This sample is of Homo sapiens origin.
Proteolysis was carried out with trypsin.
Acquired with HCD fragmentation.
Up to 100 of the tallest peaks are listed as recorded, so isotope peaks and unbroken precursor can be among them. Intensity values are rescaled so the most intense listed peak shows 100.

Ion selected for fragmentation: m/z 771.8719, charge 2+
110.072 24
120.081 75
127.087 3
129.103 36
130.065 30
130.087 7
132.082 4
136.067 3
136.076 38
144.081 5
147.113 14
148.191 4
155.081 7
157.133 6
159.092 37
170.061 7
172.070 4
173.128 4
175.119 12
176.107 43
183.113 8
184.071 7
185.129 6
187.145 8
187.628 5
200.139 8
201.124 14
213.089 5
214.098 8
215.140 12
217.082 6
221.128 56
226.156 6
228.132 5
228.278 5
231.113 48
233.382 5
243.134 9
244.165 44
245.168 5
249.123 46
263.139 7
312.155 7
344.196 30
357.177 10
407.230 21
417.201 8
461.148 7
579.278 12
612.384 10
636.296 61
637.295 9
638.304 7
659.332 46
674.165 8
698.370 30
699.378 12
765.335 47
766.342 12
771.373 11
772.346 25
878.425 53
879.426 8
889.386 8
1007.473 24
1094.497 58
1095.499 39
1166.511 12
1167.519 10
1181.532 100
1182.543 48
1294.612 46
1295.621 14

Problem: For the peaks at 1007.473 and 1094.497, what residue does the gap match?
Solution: Difference 87.024, in line with serine (S) (residue mass 87.032).

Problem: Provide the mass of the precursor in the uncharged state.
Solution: Taking the proton mass 1.00728 off the m/z and then multiplying by 2 gives 1541.729 Da.

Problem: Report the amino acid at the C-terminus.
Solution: K, lysine.

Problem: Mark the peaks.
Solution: 1181.532: y11, 120.081: imm(F), 636.296: y6, 1094.497: y10, 221.128: a2, 878.425: y8, 231.113: b2-H2O, 1182.543: y11 isotope, 765.335: y7, 249.123: b2, 1294.612: y12, 244.165: y2, 1095.499: y10 isotope, 136.076: imm(Y), 129.103: y1-H2O, 344.196: b3-H2O, 1007.473: y9, 407.230: y3, 1295.621: y12 isotope, 147.113: y1, 201.124: int LS, 215.140: int TL, 766.342: y7 isotope, 579.278: y5, 357.177: int LEGG, 243.134: int EL, 637.295: y6 isotope, 879.426: y8 isotope, 187.145: int TL-CO, 183.113: int LS-H2O, 130.087: y1-NH3, 226.156: y2-H2O, 217.082: int SE, 245.168: y2 isotope, 173.128: int LS-CO

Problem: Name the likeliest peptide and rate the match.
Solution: FTLSSELEGGDYPK (0.99)

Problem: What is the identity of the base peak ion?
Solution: At m/z 1181.532 the ion is y11, which denotes the last 11 residues (SSELEGGDYPK), charge 1+.